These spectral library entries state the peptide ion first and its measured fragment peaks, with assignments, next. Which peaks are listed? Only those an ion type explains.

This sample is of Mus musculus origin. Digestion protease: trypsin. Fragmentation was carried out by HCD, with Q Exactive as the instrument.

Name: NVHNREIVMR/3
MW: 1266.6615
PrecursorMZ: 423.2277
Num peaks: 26
102.056 2 Imm-E
104.053 2 Imm-M
110.072 23 Imm-H
158.093 1 y1-NH3
175.119 14 y1
186.124 41 a2
214.119 4 b2
237.136 1 int(VH)
289.133 2 y2-NH3
306.160 4 y2
333.166 1 b3-H2O
352.191 30 y8^3+
375.688 1 b6^2+
385.214 7 y9^3+
402.232 3 y6^2+
405.229 6 y3
417.553 5 parent-NH3^3+
432.225 1 b7^2+
450.741 3 y7-NH3^2+
459.254 32 y7^2+
518.313 4 y4
518.776 1 y8-H2O^2+
519.267 10 y8-NH3^2+
527.784 100 y8^2+
577.318 11 y9^2+
647.353 3 y5
Estimated probability: 0.99

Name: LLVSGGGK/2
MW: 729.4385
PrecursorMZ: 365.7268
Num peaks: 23
72.082 7 Imm-V
84.082 8 Imm-K-NH3
86.097 100 Imm-L/I
101.108 1 Imm-K
129.103 16 y1-H2O
130.087 8 y1-NH3
147.113 16 y1
185.165 2 int(LV-CO)
186.124 2 y2-H2O
187.108 2 y2-NH3
199.181 65 a2
204.135 4 y2
213.160 2 int(LV)
227.176 28 b2
252.642 1 y6^2+
261.156 4 y3
309.184 1 y7^2+
318.178 11 y4
387.200 1 y5-H2O
405.210 26 y5
486.266 2 y6-H2O
504.279 42 y6
617.364 4 y7
Estimated probability: 0.99